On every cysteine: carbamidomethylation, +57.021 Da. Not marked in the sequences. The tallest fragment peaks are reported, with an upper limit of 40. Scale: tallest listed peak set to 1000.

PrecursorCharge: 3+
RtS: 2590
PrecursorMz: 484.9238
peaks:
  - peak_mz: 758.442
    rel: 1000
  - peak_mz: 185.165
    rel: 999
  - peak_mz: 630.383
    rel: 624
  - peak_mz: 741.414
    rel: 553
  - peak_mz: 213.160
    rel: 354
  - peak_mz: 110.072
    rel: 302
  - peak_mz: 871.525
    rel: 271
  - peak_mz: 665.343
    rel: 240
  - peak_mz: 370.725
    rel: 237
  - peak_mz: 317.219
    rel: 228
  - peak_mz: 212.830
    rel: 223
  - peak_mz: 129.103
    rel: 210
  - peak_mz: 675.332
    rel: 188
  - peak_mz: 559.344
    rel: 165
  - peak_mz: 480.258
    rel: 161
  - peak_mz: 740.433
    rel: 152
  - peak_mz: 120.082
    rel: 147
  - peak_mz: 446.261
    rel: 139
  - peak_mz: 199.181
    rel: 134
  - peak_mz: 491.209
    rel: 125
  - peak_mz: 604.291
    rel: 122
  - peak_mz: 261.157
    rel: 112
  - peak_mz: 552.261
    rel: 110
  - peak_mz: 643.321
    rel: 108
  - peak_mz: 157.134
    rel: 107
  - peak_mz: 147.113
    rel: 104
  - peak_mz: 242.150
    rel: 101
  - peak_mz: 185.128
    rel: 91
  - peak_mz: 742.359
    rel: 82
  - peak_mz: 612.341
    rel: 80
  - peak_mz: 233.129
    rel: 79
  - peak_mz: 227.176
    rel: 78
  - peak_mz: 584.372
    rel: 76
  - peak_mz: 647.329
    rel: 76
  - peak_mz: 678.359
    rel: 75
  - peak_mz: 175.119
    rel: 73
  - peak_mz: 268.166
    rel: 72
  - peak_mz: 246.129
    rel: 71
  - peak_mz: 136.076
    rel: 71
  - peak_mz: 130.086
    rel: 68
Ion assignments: 147.113 y1 +K; 261.157 y2 +N; 491.209 y4 +DD; 604.291 y5 +L; 675.332 y6 +A; 552.261 b5; 665.343 b6 +I; 129.103 y1-H2O; 130.086 y1-NH3; 647.329 b6-H2O; 110.072 Imm-H
Peptide: HPM[Oxidation]GLIIALDDNK (high)
PTMs: oxidation on M3 | Chemical formula: C63H105N17O20S | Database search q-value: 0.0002 | From protein: Sucrase-isomaltase, intestinal (si, A0AC58HWA7) | Organism: Danio rerio | Residues the ladder does not order: H1-L5
Probable co-eluting peptide: VLQALEGLK (2+, m/z 485.80): 213.160 b2; 317.219 y3; 446.261 y4; 559.344 y5; 630.383 y6; 758.442 y7; 871.525 y8

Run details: The sample material stems from Danio rerio. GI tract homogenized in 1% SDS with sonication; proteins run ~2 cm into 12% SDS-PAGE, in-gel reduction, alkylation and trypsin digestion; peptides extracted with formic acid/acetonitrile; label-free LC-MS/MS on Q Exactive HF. The sample: material: gastrointestinal tract. The sample was digested using trypsin. Instrument and fragmentation method: Q Exactive HF, HCD.